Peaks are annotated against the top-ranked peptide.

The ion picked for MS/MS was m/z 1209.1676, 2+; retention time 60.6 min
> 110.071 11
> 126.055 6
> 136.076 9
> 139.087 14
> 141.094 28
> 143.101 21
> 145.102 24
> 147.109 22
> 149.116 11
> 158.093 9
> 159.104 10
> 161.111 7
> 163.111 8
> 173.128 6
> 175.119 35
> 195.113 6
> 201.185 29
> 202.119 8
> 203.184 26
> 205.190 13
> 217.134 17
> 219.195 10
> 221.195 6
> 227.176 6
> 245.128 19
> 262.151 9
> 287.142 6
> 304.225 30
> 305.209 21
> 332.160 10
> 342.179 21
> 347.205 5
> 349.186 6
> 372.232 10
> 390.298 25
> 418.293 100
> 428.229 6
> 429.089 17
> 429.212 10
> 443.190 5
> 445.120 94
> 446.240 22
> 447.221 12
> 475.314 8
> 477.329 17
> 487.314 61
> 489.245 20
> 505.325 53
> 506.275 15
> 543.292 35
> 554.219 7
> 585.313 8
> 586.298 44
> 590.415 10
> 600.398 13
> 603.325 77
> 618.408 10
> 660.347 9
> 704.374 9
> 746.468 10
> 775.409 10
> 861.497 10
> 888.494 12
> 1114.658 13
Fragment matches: 158.093 -> y1-NH3; 175.119 -> y1; 195.113 -> internal PP; 227.176 -> internal LI; 245.128 -> y2-NH3; 262.151 -> y2; 305.209 -> intact tag; 332.160 -> internal PFS; 342.179 -> internal PPF; 390.298 -> a1; 418.293 -> b1; 429.212 -> internal PPFS; 443.190 -> internal DNNV; 477.329 -> a2; 487.314 -> b2-H2O; 489.245 -> y4-NH3; 505.325 -> b2; 506.275 -> y4; 585.313 -> y5-H2O; 586.298 -> y5-NH3; 590.415 -> a3; 600.398 -> b3-H2O; 603.325 -> y5; 618.408 -> b3; 704.374 -> y6; 746.468 -> b4; 775.409 -> y7; 861.497 -> b5; 888.494 -> y8; 1114.658 -> y10
Top candidate: [iTRAQ8plex]-LSIQDNNVDLILATPPFSR - confident, 99%
Chemical formula: C101[13C]7H177N28[15N]O33; Calculated monoisotopic mass: 2416.3269 Da; Error: -2.6 ppm; Backbone bonds with an ion: 13 of 18; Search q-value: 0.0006

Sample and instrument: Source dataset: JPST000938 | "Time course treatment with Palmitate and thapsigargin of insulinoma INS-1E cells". Sampled organism(s): Rattus rattus. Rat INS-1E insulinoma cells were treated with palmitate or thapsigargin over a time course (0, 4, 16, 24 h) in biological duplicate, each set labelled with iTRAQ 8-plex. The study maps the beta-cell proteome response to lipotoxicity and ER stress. Digested with trypsin. Data were collected with HCD fragmentation on LTQ Orbitrap Velos.